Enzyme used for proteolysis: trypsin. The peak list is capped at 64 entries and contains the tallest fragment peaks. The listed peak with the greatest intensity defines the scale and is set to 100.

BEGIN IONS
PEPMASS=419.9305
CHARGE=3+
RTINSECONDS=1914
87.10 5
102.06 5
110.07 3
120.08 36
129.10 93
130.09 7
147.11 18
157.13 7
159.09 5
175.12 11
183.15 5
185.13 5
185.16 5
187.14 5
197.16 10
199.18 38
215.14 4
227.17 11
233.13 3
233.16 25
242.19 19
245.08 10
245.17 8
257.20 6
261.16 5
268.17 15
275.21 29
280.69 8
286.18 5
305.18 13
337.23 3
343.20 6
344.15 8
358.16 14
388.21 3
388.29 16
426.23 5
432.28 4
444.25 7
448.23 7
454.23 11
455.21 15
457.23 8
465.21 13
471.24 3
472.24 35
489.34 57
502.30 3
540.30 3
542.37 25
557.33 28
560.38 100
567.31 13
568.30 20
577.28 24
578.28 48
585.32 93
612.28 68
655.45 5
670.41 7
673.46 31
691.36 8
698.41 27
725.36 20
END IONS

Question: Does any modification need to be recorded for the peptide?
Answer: No modifications to list.

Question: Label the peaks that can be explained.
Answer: immonium E (102.06), y1-H2O+ (129.10), y1-NH3+ (130.09), y1+ (147.11), internal LA-CO (157.13), internal LA (185.13), internal TL-CO (187.14), internal LL-CO (199.18), internal TL (215.14), internal LL (227.17), internal LK (242.19), internal DE (245.08), y4++ (245.17), y2-H2O+ (257.20), internal LAT-H2O (268.17), y2+ (275.21), y5++ (280.69), internal LAT (286.18), y6++ (337.23), b3+ (343.20), internal VDE (344.15), internal DEL (358.16), y3+ (388.29), a4+ (444.25), b4-H2O+ (454.23), b4-NH3+ (455.21), internal VDEL (457.23), internal DELL (471.24), b4+ (472.24), y4+ (489.34), y5-H2O+ (542.37), a5+ (557.33), y5+ (560.38), b5-H2O+ (567.31), b5-NH3+ (568.30), b5+ (585.32), y6-H2O+ (655.45), y6+ (673.46), b6+ (698.41)

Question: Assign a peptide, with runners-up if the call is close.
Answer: KVDELLATLKK - almost certain

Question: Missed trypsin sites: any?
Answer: The peptide has 2, after K1 and K10.